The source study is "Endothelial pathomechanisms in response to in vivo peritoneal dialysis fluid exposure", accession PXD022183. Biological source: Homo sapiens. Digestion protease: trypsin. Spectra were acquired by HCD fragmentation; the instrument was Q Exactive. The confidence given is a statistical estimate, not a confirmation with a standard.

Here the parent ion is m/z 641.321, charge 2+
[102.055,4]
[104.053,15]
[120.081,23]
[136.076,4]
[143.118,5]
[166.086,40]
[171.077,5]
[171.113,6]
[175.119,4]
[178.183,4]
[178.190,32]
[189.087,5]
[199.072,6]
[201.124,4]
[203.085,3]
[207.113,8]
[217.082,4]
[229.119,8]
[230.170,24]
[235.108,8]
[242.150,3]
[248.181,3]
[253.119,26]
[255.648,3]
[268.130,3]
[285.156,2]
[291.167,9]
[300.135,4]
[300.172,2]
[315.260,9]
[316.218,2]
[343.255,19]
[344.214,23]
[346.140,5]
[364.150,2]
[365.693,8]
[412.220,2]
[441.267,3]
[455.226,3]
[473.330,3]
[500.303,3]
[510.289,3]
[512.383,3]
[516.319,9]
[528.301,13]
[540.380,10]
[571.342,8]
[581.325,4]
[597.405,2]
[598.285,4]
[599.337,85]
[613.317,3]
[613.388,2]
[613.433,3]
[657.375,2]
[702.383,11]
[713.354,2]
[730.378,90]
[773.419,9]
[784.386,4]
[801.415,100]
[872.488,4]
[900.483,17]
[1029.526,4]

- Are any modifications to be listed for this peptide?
  Yes - a TMT 6/10/11-plex tag on the N-terminus.

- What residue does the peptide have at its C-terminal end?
  F, that is, phenylalanine.

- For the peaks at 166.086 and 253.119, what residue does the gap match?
  A gap of 87.033 fits serine (S), residue mass 87.032.

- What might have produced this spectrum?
  1) [+229.1629]-NPSAMAVESF | 0.99

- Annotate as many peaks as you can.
  - 102.06: imm(E)
- 104.05: imm(M)
- 120.08: imm(F)
- 143.12: int AV-CO
- 166.09: y(1)
- 171.11: int AV
- 189.09: int ES-CO
- 199.07: int ES-H2O
- 201.12: int VE-CO
- 203.09: int AM
- 217.08: int ES
- 229.12: int VE
- 230.17: tag ion
- 235.11: y(2)-H2O
- 253.12: y(2)
- 316.22: a(1)
- 344.21: b(1)
- 364.15: y(3)-H2O
- 441.27: b(2)
- 500.30: a(3)
- 510.29: b(3)-H2O
- 528.30: b(3)
- 571.34: a(4)
- 581.33: b(4)-H2O
- 599.34: b(4)
- 702.38: a(5)
- 713.35: b(5)-NH3
- 730.38: b(5)
- 773.42: a(6)
- 784.39: b(6)-NH3
- 801.42: b(6)
- 872.49: a(7)
- 900.48: b(7)
- 1029.53: b(8)

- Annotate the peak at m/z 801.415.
  m/z 801.415: b(6), the first 6 residues (NPSAMA), charge 1+.

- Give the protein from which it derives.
  Transmembrane protein 43 (TMEM43, Q9BTV4), residues 169 to 178.